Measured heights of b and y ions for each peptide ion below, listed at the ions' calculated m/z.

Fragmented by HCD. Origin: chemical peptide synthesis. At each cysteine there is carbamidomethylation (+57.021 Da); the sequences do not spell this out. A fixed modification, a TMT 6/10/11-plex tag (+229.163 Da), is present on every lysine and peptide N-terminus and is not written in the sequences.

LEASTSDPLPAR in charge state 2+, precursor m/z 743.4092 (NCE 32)
> 175.119 5 [y1]
> 343.209 3 [y3]
> 343.254 5 [b1]
> 472.297 8 [b2]
> 543.334 4 [b3]
> 553.346 100 [y5]
> 630.366 3 [b4]
> 731.414 2 [b5]
> 818.446 2 [b6]
> 933.473 67 [b7]
> 943.484 1 [y9]
> 1014.521 3 [y10]
> 1143.564 6 [y11]

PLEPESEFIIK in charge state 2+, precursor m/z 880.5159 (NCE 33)
> 327.223 2 [b1]
> 376.276 58 [y1]
> 440.307 31 [b2]
> 489.360 31 [y2]
> 569.350 100 [b3]
> 602.444 10 [y3]
> 666.402 2 [b4]
> 749.512 10 [y4]
> 795.445 7 [b5]
> 878.555 3 [y5]
> 882.477 3 [b6]
> 965.587 5 [y6]
> 1011.520 7 [b7]
> 1158.588 8 [b8]
> 1191.682 30 [y8]
> 1271.672 7 [b9]
> 1320.725 4 [y9]
> 1384.756 5 [b10]
> 1433.809 1 [y10]

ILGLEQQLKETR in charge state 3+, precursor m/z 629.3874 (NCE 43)
> 175.119 59 [y1]
> 276.167 100 [y2]
> 343.254 79 [b1]
> 381.737 3 [y4 2+]
> 405.209 8 [y3]
> 438.279 4 [y5 2+]
> 456.338 27 [b2]
> 502.309 3 [y6 2+]
> 513.360 57 [b3]
> 566.338 11 [y7 2+]
> 626.444 33 [b4]
> 630.859 5 [y8 2+]
> 687.401 3 [y9 2+]
> 715.912 12 [y10 2+]
> 741.476 6 [b9 2+]
> 755.486 24 [b5]
> 762.467 4 [y4]
> 772.454 25 [y11 2+]
> 805.998 6 [b10 2+]
> 856.522 11 [b11 2+]
> 875.551 5 [y5]
> 883.545 7 [b6]
> 1003.610 3 [y6]
> 1011.604 6 [b7]
> 1124.688 3 [b8]
> 1131.668 3 [y7]
> 1260.711 3 [y8]

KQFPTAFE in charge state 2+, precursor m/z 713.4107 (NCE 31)
> 148.060 4 [y1]
> 295.129 15 [y2]
> 366.166 2 [y3]
> 480.308 7 [b4 2+]
> 530.831 72 [b5 2+]
> 564.266 18 [y5]
> 566.350 100 [b6 2+]
> 587.428 13 [b1]
> 639.884 51 [b7 2+]
> 711.335 4 [y6]
> 715.487 22 [b2]
> 862.555 31 [b3]
> 1060.656 9 [b5]
> 1131.693 10 [b6]

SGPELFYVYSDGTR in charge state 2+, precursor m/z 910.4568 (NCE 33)
> 175.119 13 [y1]
> 276.167 1 [y2]
> 317.202 19 [b1]
> 333.188 100 [y3]
> 374.224 14 [b2]
> 448.215 2 [y4]
> 535.247 3 [y5]
> 600.319 14 [b4]
> 698.310 4 [y6]
> 713.403 11 [b5]
> 797.379 3 [y7]
> 860.472 12 [b6]
> 960.442 4 [y8]
> 1023.535 8 [b7]
> 1107.510 5 [y9]
> 1122.603 7 [b8]
> 1220.595 3 [y10]
> 1285.667 2 [b9]
> 1446.690 2 [y12]
> 1487.726 5 [b11]
> 1503.711 3 [y13]

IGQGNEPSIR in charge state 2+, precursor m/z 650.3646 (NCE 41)
> 175.119 57 [y1]
> 288.203 8 [y2]
> 343.254 28 [b1]
> 375.235 3 [y3]
> 400.276 15 [b2]
> 472.288 100 [y4]
> 528.334 20 [b3]
> 585.356 14 [b4]
> 601.330 4 [y5]
> 699.399 39 [b5]
> 715.373 3 [y6]
> 772.395 10 [y7]
> 828.441 38 [b6]
> 900.453 4 [y8]
> 925.494 3 [b7]
> 957.475 36 [y9]
> 1012.526 9 [b8]

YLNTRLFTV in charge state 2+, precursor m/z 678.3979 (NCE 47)
> 118.086 6 [y1]
> 219.134 25 [y2]
> 393.234 100 [b1]
> 439.258 16 [b5 2+]
> 506.318 67 [b2]
> 620.361 69 [b3]
> 635.388 5 [y5]
> 721.408 25 [b4]
> 736.435 4 [y6]
> 850.478 5 [y7]
> 963.562 5 [y8]

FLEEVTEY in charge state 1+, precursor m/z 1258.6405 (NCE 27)
> 377.239 13 [b1]
> 490.323 16 [b2]
> 619.365 28 [b3]
> 748.408 65 [b4]
> 847.476 100 [b5]
> 948.524 55 [b6]
> 1077.567 82 [b7]

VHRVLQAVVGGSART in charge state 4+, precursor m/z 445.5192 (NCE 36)
> 120.066 3 [y1]
> 217.622 2 [y4 2+]
> 276.167 2 [y2]
> 311.703 4 [b3 2+]
> 321.541 9 [b6 3+]
> 329.239 2 [b1]
> 347.204 7 [y3]
> 361.237 3 [b4 2+]
> 417.779 13 [b5 2+]
> 434.236 7 [y4]
> 481.809 88 [b6 2+]
> 491.257 12 [y5]
> 517.327 100 [b7 2+]
> 548.279 62 [y6]
> 566.861 28 [b8 2+]
> 616.395 1 [b9 2+]
> 647.347 22 [y7]
> 962.610 2 [b6]
> 1033.647 3 [b7]

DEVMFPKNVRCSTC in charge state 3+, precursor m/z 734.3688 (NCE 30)
> 179.048 95 [y1]
> 280.096 14 [y2]
> 345.197 99 [b1]
> 474.240 47 [b2]
> 573.308 42 [b3]
> 653.367 36 [b7 2+]
> 675.845 63 [y9 2+]
> 704.349 100 [b4]
> 710.389 45 [b8 2+]
> 749.379 26 [y10 2+]
> 759.923 17 [b9 2+]
> 814.899 24 [y11 2+]
> 851.417 40 [b5]
> 864.433 38 [y12 2+]
> 928.955 40 [y13 2+]
> 1350.682 12 [y9]

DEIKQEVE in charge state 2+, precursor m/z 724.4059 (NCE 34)
> 148.060 2 [y1]
> 247.129 2 [y2]
> 345.197 25 [b1]
> 472.794 18 [b4 2+]
> 474.240 33 [b2]
> 536.824 26 [b5 2+]
> 601.345 100 [b6 2+]
> 650.879 39 [b7 2+]
> 861.488 12 [y5]
> 944.582 2 [b4]
> 974.572 7 [y6]
> 1103.615 7 [y7]
> 1201.683 2 [b6]

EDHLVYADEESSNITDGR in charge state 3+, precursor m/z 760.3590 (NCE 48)
> 175.119 7 [y1]
> 232.140 44 [y2]
> 306.153 44 [b3 2+]
> 347.167 3 [y3]
> 359.213 10 [b1]
> 362.695 12 [b4 2+]
> 412.229 3 [b5 2+]
> 448.215 4 [y4]
> 474.240 100 [b2]
> 561.299 2 [y5]
> 611.299 80 [b3]
> 675.342 2 [y6]
> 724.383 9 [b4]
> 762.374 2 [y7]
> 823.451 2 [b5]
> 849.406 4 [y8]
> 978.449 2 [y9]